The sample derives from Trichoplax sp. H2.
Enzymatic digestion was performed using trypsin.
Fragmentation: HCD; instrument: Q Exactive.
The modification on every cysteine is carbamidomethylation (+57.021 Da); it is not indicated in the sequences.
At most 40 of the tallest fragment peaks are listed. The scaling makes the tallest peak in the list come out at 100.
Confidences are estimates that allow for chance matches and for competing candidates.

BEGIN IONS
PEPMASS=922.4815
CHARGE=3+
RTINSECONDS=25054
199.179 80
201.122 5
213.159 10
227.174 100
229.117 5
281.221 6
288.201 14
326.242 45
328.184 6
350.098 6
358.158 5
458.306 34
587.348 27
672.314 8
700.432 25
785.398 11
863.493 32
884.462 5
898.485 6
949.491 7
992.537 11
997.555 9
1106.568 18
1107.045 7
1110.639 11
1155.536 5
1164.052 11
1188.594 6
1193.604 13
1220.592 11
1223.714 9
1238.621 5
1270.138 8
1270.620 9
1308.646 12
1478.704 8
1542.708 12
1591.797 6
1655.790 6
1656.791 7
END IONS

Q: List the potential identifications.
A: LLVLDEADKLLSM[+15.9949]DSNEYLEGLIR
Probability correct: 99%
Alternatives: none close

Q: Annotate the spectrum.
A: 199.179 (a2), 201.122 (int LS), 213.159 (int LV), 227.174 (b2), 229.117 (int LD), 288.201 (y2), 326.242 (b3), 328.184 (int VLD), 350.098 (int SM[+15.9949]D), 358.158 (int LDE), 458.306 (y4), 587.348 (y5), 700.432 (y6), 863.493 (y7), 992.537 (y8), 997.555 (b9), 1106.568 (y9), 1110.639 (b10), 1155.536 (y20-NH3 2+), 1164.052 (y20 2+), 1188.594 (y21-CH4SO 2+), 1193.604 (y10), 1220.592 (y21 2+), 1223.714 (b11), 1270.138 (y22 2+), 1308.646 (y11), 1478.704 (y13-CH4SO), 1542.708 (y13), 1591.797 (y14-CH4SO), 1655.790 (y14), 1656.791 (y14 iso1)